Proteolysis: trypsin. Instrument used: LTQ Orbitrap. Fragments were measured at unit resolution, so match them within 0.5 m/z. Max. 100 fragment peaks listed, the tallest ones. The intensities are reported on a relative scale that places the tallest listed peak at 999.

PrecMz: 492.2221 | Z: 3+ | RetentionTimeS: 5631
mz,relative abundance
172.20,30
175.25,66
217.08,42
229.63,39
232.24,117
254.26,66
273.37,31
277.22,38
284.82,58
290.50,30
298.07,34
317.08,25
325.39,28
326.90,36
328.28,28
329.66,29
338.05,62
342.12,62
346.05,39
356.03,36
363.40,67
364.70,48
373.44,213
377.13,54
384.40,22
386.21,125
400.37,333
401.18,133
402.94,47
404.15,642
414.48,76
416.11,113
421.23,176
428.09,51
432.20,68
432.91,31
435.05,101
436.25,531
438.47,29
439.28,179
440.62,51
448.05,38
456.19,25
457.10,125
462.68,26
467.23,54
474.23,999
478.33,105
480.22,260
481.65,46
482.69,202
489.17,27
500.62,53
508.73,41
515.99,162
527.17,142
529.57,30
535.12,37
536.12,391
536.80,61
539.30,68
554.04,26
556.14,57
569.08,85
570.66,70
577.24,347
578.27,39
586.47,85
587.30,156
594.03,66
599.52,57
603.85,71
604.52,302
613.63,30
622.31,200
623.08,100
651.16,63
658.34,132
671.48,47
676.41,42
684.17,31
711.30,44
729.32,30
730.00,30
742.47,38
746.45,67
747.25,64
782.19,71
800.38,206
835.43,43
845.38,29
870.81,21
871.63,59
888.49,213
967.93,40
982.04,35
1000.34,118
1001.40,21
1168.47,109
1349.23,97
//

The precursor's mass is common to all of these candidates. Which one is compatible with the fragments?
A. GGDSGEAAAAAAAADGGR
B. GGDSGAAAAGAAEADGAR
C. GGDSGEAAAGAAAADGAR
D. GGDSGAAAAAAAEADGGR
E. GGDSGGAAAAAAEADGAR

D, that is, GGDSGAAAAAAAEADGGR. Matched b and y ions per candidate: 9 for A, 10 for B, 6 for C, 19 for D and 6 for E.

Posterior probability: 99%
Annotated peaks:
- y1, 175.25
- y2, 232.24
- y4, 404.15
- y6, 604.52
- y8, 746.45
- y10, 888.49
- y11^2, 480.22
- y12^2, 515.99
- b4, 317.08
- b8, 587.30
- b9, 658.34
- b11, 800.38
- b12^2, 436.25
- b13, 1000.34
- b14^2, 536.12
- b16^2, 622.31
- y4-H2O, 386.21
- b15-H2O, 1168.47
- y9-H2O^2 or b11^2, 400.37
- b13+i, 1001.40